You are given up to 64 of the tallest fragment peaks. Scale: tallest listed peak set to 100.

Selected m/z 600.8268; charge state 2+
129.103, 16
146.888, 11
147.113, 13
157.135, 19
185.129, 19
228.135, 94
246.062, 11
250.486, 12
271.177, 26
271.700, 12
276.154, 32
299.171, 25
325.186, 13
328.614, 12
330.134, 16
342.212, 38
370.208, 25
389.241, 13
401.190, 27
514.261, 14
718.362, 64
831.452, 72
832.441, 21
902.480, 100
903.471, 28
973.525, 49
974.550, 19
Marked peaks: y8 902.480, b3 228.135, y7 831.452, y6 718.362, y9 973.525, a5 342.212, y2 276.154, a4 271.177, b5 370.208, b4 299.171, int LA 185.129, int LA-CO 157.135, y1-H2O 129.103, y3 389.241, y1 147.113
First choice: GGLAAIEEAIEK
Confidence in the match: confident, 99%
Also possible: n/a
Modified residues: none; Formula: C52H89N13O19; Monoisotopic mass: 1199.6398 Da; Precursor mass error: -0.6 ppm; Bond coverage: 7 of 11; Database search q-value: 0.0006; Neutral mass: 1199.639 Da; Stretches of unproven order: G1-L3, E7-A9

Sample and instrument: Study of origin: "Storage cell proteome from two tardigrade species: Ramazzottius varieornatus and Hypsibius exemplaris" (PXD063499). Species listed for the study: Ramazzottius varieornatus and Hypsibius exemplaris. Sample details: material: storage cells; treatment: starved 48 h. The peptides result from digestion with trypsin. Fragmentation by HCD; spectra measured on Orbitrap Exploris 480.